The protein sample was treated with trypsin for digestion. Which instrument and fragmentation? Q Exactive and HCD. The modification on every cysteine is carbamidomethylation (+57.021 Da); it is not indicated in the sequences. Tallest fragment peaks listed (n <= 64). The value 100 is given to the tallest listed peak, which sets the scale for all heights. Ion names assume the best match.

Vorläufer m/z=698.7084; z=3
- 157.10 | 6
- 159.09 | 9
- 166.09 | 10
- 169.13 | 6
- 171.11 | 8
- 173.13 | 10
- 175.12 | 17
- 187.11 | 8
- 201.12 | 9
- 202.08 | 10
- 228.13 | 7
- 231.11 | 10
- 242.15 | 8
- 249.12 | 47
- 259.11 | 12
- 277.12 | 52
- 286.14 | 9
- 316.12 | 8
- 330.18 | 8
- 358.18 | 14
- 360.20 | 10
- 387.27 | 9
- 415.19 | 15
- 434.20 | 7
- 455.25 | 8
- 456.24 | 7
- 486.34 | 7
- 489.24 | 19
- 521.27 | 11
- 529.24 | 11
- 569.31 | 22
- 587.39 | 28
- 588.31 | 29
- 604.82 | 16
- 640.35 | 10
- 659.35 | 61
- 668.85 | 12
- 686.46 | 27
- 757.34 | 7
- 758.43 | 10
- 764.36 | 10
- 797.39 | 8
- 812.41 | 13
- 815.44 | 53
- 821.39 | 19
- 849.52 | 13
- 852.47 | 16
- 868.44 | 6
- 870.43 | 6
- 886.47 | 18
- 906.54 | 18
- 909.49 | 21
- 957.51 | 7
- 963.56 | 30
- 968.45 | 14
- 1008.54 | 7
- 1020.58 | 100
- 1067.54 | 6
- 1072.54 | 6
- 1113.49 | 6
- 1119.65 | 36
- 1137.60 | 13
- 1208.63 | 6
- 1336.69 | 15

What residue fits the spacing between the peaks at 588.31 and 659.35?
The observed gap, 71.04, agrees with the residue mass of alanine (A), 71.04.

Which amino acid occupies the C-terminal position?
Arginine (R)

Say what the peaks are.
175.12	y_1
360.20	y_3
489.24	y_4
588.31	y_5
659.35	y_6
330.18	y_6++
815.44	y_8
886.47	y_9
957.51	y_10
1072.54	y_11
852.47	b_7
909.49	b_8
455.25	b_8++
1137.60	b_10
569.31	b_10++
1208.63	b_11
604.82	b_11++
1336.69	b_13
668.85	b_13++
286.14	y_5-NH3++
228.13	GLG internal
159.09	Imm-W

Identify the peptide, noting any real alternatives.
RPWLEGLGLDAAGVAVEQGR
Probability correct: 0.99
Looks chimeric with: EFVGGGYVTVLVR/2 at m/z 698.39, with b_2 277.12, y_3 387.27, y_4 486.34, y_5 587.39, y_6 686.46, y_7 849.52, y_8 906.54, y_9 963.56, y_10 1020.58, y_11 1119.65